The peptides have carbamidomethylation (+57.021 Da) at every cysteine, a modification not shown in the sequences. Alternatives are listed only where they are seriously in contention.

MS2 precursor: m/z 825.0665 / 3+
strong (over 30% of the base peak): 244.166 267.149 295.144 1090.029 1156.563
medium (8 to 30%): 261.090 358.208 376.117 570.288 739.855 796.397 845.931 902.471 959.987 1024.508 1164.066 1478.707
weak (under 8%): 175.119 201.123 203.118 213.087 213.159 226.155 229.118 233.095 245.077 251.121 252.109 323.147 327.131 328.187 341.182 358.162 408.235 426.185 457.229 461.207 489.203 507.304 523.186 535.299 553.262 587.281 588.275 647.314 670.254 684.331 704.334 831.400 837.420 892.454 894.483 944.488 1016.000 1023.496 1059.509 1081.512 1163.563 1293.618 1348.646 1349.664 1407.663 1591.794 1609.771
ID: FFMEDIVLANHPDIFNPDNPK
Probability: 0.99
Chemical formula: C114H165N27O33S; Calculated monoisotopic mass: 2472.1784 Da; Explained intensity: 91%; Cleavages seen: 18 of 20; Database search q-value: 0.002; Protein match: Double-strand break repair protein MRE11 (MRE11, P49959); Position in protein: 307-327; Taxon: Homo sapiens; Neutral mass: 2472.178 Da; Order not fixed by the main ion series: P17-D18, P20-K21
Marked peaks: 244.17 -> y2 | 358.21 -> y3 | 570.29 -> y5 | 684.33 -> y6 | 831.40 -> y7 | 944.49 -> y8 | 1059.51 -> y9 | 1156.56 -> y10 | 1293.62 -> y11 | 647.31 -> y11++ | 1407.66 -> y12 | 704.33 -> y12++ | 1478.71 -> y13 | 739.86 -> y13++ | 1591.79 -> y14 | 796.40 -> y14++ | 845.93 -> y15++ | 902.47 -> y16++ | 959.99 -> y17++ | 1024.51 -> y18++ | 1090.03 -> y19++ | 1163.56 -> y20++ | 295.14 -> b2 | 426.19 -> b3 | 670.25 -> b5 | 226.16 -> y2-H2O | 341.18 -> y3-NH3 | 553.26 -> y5-NH3 | 837.42 -> y15-NH3++ | 1016.00 -> y18-NH3++ | 1081.51 -> y19-NH3++ | 267.15 -> a2 | 201.12 -> DI-CO internal | 213.09 -> PD internal | 213.16 -> IV internal | 229.12 -> DI internal | 233.10 -> ME-CO internal | 245.08 -> ED internal | 252.11 -> NH internal | 261.09 -> ME internal | 323.15 -> ANH internal | 327.13 -> NPD internal | 328.19 -> DIV internal | 358.16 -> EDI internal | 376.12 -> MED internal | 457.23 -> EDIV internal | 489.20 -> MEDI internal | 523.19 -> FMED internal | 587.28 -> PDIFN internal | 1164.07 -> y20++ iso1

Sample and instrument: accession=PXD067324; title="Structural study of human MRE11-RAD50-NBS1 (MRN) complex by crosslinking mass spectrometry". Species: Homo sapiens. Conditions of this sample: material: purified recombinant MRN complex with ATM and DNA; strain: Expi293F (expression host); treatment: BS3 crosslinking with 80 bp dsDNA, ATP and ATM; extract: in-gel trypsin digest. Proteins were digested with trypsin. Measured on Orbitrap Exploris 480. Charge deconvolution was applied to those fragments whose charge was readable.